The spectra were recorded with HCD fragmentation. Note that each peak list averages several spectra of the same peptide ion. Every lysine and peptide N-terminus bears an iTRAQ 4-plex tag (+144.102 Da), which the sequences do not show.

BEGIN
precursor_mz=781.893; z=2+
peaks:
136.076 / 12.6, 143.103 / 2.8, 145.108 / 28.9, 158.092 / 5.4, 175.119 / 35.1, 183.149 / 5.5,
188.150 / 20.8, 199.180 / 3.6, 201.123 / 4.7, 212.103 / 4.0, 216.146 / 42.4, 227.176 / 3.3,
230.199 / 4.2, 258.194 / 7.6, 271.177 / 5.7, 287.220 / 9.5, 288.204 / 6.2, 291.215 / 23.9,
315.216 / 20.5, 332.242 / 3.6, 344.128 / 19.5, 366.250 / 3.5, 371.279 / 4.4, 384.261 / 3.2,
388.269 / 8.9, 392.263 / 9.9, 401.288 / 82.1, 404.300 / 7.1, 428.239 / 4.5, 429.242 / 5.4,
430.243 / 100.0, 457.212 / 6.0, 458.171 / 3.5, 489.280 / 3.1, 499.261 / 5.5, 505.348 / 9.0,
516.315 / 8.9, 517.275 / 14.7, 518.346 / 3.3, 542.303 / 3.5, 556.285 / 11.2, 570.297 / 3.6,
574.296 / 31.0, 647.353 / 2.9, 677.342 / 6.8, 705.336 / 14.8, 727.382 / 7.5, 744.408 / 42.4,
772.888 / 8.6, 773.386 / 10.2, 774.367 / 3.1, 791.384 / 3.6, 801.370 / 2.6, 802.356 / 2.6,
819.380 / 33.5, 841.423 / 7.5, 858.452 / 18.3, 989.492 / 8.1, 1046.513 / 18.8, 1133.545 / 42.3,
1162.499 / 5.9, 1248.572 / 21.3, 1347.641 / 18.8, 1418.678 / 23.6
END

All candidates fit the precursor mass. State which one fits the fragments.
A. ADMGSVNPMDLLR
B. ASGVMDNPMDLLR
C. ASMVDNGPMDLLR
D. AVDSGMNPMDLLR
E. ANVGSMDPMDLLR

AVDSGMNPMDLLR, option D. Counting the matched b and y ions gives 12 for A, 12 for B, 10 for C, 20 for D and 11 for E.

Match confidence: 99%
Explained peaks: 430.24 [b3], 401.29 [y3], 216.15 [b1], 744.41 [y6], 1133.55 [y10], 175.12 [y1], 819.38 [b7], 574.30 [b5], 145.11 [cleaved tag], 1248.57 [y11], 188.15 [a1], 315.22 [b2], 344.13 [int(PMD)], 1046.51 [y9], 1347.64 [y12], 858.45 [y7], 705.34 [b6], 517.28 [b4], 556.29 [b5-H2O], 773.39 [precursor-NH3++], 287.22 [a2], 516.32 [y4], 772.89 [precursor-H2O++], 989.49 [y8], 841.42 [y7-NH3], 727.38 [y6-NH3], 677.34 [a6], 288.20 [y2], 457.21 [int(PMDL)], 1162.50 [b10], 271.18 [y2-NH3], 499.26 [b4-H2O], 158.09 [y1-NH3], 212.10 [int(NP)], 199.18 [int(LL-CO)], 570.30 [int(PMDLL)], 791.38 [a7], 458.17 [int(NPMD)], 227.18 [int(LL)], 384.26 [y3-NH3], 489.28 [a4], 647.35 [y5], 801.37 [b7-H2O], 802.36 [b7-NH3]